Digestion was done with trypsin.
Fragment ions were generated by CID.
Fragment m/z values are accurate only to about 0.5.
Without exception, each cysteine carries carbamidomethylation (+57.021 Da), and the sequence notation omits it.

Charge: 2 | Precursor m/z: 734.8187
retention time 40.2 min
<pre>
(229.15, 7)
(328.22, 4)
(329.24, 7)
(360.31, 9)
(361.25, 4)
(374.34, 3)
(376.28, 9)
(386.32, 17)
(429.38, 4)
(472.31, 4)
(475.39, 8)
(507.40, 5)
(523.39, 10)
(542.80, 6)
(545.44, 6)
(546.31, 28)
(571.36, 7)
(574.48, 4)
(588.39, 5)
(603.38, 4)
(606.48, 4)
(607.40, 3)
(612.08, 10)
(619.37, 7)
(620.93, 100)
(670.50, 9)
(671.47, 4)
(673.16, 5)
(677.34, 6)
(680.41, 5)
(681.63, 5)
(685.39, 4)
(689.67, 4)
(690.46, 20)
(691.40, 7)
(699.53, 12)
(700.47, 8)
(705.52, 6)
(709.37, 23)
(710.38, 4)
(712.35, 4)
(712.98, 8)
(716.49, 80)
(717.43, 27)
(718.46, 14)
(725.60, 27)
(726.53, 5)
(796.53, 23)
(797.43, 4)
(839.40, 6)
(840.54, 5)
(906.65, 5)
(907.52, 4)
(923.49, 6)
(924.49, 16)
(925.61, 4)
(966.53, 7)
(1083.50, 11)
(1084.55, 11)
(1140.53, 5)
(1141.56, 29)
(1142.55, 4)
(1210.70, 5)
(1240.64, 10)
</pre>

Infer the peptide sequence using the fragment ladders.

In neutral form, the 2+ precursor at m/z 734.8187 has a mass of 1467.623 Da.

y series, read from the C-terminus, starting from water plus a proton (19.018):
y(n) 329.24: +310.22 = a gap that may be F + Y, or M(+15.99) + Y (this step gives no order)
y(n) 386.32: +57.08 = G
y(n) 546.31: +159.99 = C(+57.02)
y(n) 709.37: +163.06 = Y
y(n) 796.53: +87.16 = S
y(n) 924.49: +127.96 = K/Q
y(n) 1084.55: +160.06 = C(+57.02)
y(n) 1141.56: +57.01 = G
y(n) 1240.64: +99.08 = V
Step from the last y ion to MH+: 227.99 = a gap that may be D + L/I, or E + V, or M + P, or N + N (this step gives no order)

The b-ion series, read from the N-terminus, with a start of 1.007 (one proton):
b2 229.15: +228.14 = a gap that may be D + L/I, or E + V, or M + P, or N + N (this step gives no order)
b3 328.22: +99.07 = V
b5 545.44: +217.22 = a gap that may be C(+57.02) + G (this step gives no order)
b(n) 923.49: +378.05 = an unread stretch
b(n) 1083.50: +160.01 = C(+57.02)
b(n) 1140.53: +57.03 = G
Beyond the last b ion, up to the whole peptide (MH+, less water): 310.09 = a gap that may be F + Y, or M(+15.99) + Y (this step gives no order)

Sequence with mass gaps: (228.14 Da)VGC(K/Q)SYCG(310.22 Da).

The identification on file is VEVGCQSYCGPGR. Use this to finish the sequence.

228.14: VE, 228.111 by calculation
310.22: PGR, 310.175 by calculation
Total: 1467.623 Da calculated, 1467.623 Da from the precursor.

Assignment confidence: very high
Annotated peaks: 229.15 -> b2, 328.22 -> b3, 329.24 -> y3, 386.32 -> y4, 542.80 -> y9++, 545.44 -> b5, 546.31 -> y5, 571.36 -> y10++, 612.08 -> y11-H2O++, 620.93 -> y11++, 685.39 -> y12++, 709.37 -> y6, 710.38 -> y6 isotope, 796.53 -> y7, 797.43 -> y7 isotope, 923.49 -> b8, 924.49 -> y8, 925.61 -> y8 isotope, 1083.50 -> b9, 1084.55 -> y9, 1140.53 -> b10, 1141.56 -> y10, 1142.55 -> y10 isotope, 1240.64 -> y11